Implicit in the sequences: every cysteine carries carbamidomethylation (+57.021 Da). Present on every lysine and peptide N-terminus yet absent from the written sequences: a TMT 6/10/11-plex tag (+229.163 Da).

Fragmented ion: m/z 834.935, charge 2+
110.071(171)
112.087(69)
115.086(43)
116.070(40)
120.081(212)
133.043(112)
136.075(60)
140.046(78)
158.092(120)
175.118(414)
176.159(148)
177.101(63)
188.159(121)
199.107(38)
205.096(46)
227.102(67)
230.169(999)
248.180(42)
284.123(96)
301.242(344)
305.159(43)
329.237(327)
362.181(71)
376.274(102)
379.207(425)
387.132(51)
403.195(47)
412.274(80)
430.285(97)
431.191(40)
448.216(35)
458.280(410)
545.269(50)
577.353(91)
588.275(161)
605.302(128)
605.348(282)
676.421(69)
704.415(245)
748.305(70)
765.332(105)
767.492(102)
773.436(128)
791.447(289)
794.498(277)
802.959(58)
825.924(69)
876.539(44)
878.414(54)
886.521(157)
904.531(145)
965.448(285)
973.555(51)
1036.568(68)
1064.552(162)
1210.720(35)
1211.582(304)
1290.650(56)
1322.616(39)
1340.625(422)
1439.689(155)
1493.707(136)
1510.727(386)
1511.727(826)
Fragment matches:
mz,ion
230.169,tag ion
379.207,y3+
1340.625,y11+
175.118,y1+
458.280,b2+
301.242,a1+
329.237,b1+
1211.582,y10+
791.447,b5+
965.448,y8+
605.348,b3+
704.415,b4+
120.081,F immonium
1064.552,b7+
588.275,y5-NH3+
886.521,b6-H2O+
904.531,b6+
773.436,b5-H2O+
605.302,y5+
158.092,y1-NH3+
133.043,C(cam) immonium
765.332,y6+
430.285,a2+
284.123,internal PEG
577.353,a3+
362.181,y3-NH3+
748.305,y6-NH3+
112.087,R-NH3 immonium
676.421,a4+
825.924,prec-H2O++
1036.568,a7+
227.102,internal PE
177.101,internal GF-CO
1290.650,b9+
878.414,y7+
387.132,internal CPE
205.096,internal GF
876.539,a6+
305.159,y2-NH3+
431.191,internal PEGF
1322.616,y11-H2O+
199.107,internal PE-CO
ID: VEFVSICPEGFR - high
Modified residues: only the fixed ones
Theoretical neutral mass: 1667.8544 Da
Matched intensity: 71%
Cleavages seen: 9 of 11
Neutral mass: 1667.855 Da

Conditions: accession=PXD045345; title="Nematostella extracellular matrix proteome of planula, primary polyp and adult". Source organism: Nematostella vectensis. Recorded for this sample: material: decellularized mesoglea (extracellular matrix). Protease for the digest: trypsin. Mass spectrometer: Q Exactive.